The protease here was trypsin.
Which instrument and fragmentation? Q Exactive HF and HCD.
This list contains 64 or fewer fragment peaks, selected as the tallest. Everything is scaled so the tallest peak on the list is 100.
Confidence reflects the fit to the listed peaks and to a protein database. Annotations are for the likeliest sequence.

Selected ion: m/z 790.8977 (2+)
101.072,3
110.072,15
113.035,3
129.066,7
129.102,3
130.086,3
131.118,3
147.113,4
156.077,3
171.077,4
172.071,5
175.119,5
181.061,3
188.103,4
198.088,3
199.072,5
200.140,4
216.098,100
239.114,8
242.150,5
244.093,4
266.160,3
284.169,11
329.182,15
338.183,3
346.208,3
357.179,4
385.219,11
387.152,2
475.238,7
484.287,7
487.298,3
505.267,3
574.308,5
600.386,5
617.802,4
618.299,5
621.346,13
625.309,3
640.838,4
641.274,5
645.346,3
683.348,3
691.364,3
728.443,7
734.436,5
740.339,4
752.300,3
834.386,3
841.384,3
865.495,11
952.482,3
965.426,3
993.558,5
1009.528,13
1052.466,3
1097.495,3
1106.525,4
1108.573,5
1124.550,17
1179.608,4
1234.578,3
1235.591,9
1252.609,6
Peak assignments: 147.11 (y1 +K), 284.17 (y2 +H), 385.22 (y3 +T), 484.29 (y4 +V), 621.35 (y5 +H), 734.44 (y6 +L), 1009.53 (y9 +GSM), 505.27 (y9++), 1124.55 (y10 +D), 1252.61 (y11 +Q), 683.35 (y12++ +I), 216.10 (b2 +TN), 329.18 (b3 +I), 1097.50 (b10), 129.10 (y1-H2O), 130.09 (y1-NH3), 266.16 (y2-H2O), 1235.59 (y11-NH3), 617.80 (y11-H2O++), 618.30 (y11-NH3++), 198.09 (b2-H2O), 199.07 (b2-NH3), 188.10 (a2), 239.11 (internal TH), 242.15 (internal IQ), 244.09 (internal QD), 338.18 (internal HVT), 357.18 (internal IQD), 475.24 (internal HVTH), 101.07 (immonium Q), 110.07 (immonium H)
Possible identities:
1. TNIQDGSMLHVTHK - 99%
Formula: C66H109N21O22S | Monoisotopic mass: 1579.7777 Da | Error: +2.0 ppm | Intensity explained: 69% | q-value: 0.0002